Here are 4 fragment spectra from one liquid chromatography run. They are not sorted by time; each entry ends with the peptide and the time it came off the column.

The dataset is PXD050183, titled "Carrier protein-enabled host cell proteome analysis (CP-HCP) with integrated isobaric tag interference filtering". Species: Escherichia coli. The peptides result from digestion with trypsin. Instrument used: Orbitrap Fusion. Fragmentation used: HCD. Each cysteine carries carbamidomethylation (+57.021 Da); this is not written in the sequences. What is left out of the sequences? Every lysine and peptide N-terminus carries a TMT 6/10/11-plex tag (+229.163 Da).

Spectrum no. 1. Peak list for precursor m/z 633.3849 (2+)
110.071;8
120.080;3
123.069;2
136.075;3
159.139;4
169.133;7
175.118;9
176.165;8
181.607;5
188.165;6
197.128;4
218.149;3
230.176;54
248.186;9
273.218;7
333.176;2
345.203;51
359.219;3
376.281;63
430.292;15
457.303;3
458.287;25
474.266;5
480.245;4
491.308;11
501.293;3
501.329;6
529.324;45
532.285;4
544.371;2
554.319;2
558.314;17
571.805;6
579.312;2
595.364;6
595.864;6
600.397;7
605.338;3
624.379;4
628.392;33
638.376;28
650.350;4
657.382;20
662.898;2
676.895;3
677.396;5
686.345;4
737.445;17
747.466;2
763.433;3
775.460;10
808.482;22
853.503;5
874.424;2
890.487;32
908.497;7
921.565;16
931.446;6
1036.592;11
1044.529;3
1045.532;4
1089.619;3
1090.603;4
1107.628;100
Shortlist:
1. DIAVFDK | secure
Ion assignments: [(376.281, "y1"), (345.203, "b1"), (529.324, "b3"), (628.392, "b4"), (890.487, "b6"), (638.376, "y3"), (458.287, "b2"), (808.482, "y5"), (737.445, "y4"), (921.565, "y6"), (430.292, "a2"), (491.308, "y2"), (775.460, "b5"), (600.397, "a4"), (501.329, "a3"), (624.379, "p-H2O^2"), (120.080, "immonium F"), (747.466, "a5")]
Retention time: 32.2 min

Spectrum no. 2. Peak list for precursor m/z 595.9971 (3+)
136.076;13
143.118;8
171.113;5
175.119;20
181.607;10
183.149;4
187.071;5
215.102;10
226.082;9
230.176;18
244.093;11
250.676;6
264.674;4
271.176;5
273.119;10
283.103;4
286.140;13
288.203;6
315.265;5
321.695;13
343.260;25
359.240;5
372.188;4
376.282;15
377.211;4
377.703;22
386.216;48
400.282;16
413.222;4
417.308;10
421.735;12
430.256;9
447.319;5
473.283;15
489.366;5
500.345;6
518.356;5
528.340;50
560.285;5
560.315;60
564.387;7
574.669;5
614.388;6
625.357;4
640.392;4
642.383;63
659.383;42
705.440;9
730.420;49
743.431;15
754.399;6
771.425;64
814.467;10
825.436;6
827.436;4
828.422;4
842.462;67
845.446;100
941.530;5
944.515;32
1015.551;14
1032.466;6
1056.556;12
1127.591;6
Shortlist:
1. IGQNEAVDAVSNAIR | secure
Ion assignments: [(845.446, "y8"), (842.462, "b6"), (771.425, "b5"), (642.383, "b4"), (560.315, "y5"), (730.420, "y7"), (659.383, "y6"), (944.515, "y9"), (175.119, "y1"), (473.283, "y4"), (1015.551, "y10"), (286.140, "internal-AVD"), (1056.556, "b8"), (244.093, "internal-NE"), (814.467, "a6"), (273.119, "internal-SNA"), (215.102, "internal-VD"), (226.082, "internal-NE-H2O"), (143.118, "internal-AV-CO"), (825.436, "b6-NH3"), (1127.591, "b9"), (754.399, "b5-NH3"), (288.203, "y2"), (941.530, "b7"), (271.176, "y2-NH3"), (171.113, "internal-AV"), (359.240, "y3"), (187.071, "internal-DA"), (827.436, "y8-H2O"), (625.357, "b4-NH3"), (372.188, "internal-AVSN"), (828.422, "y8-NH3")]
Retention time: 34.5 min

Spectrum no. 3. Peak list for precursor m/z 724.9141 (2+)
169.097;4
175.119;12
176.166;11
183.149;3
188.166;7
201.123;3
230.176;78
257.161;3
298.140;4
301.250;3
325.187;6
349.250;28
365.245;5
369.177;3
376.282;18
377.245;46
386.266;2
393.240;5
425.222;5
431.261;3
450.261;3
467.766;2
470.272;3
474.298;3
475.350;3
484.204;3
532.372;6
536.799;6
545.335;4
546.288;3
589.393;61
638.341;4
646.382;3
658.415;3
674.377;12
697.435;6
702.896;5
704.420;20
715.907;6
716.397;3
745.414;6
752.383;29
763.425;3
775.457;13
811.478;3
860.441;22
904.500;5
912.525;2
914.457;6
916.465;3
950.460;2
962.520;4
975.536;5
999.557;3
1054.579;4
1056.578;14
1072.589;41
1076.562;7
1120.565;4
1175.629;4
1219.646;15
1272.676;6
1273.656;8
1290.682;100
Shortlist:
1. YGSTNPINVVR | secure
Ion assignments: [(752.383, "b5"), (1056.578, "y10"), (175.119, "y1"), (1076.562, "b8"), (715.907, "p-H2O^2"), (697.435, "y6"), (393.240, "b1"), (365.245, "a1"), (962.520, "b7"), (1175.629, "b9"), (638.341, "b4"), (716.397, "p-NH3^2"), (257.161, "y2-NH3"), (450.261, "b2"), (999.557, "y9"), (470.272, "y4-NH3"), (811.478, "y7"), (912.525, "y8")]
Retention time: 13.4 min

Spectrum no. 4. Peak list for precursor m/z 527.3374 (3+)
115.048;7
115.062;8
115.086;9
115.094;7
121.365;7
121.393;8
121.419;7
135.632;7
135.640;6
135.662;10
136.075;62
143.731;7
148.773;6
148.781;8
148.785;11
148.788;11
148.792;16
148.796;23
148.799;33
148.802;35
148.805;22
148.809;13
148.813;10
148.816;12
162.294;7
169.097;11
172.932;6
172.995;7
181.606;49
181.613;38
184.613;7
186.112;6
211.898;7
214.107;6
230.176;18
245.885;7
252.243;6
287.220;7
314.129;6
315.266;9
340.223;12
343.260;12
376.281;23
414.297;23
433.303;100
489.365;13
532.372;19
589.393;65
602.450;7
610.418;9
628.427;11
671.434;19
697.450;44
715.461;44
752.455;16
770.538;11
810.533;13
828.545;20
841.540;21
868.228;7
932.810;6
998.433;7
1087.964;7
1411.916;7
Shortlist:
1. IALTSIYGVGK | secure
Ion assignments: [(433.303, "y2"), (589.393, "y4"), (136.075, "immonium Y"), (715.461, "b5"), (697.450, "b5-H2O"), (376.281, "y1"), (414.297, "b2"), (828.545, "b6"), (532.372, "y3"), (752.455, "y5"), (810.533, "b6-H2O"), (343.260, "b1"), (628.427, "b4"), (610.418, "b4-H2O"), (315.266, "a1")]
Retention time: 82.5 min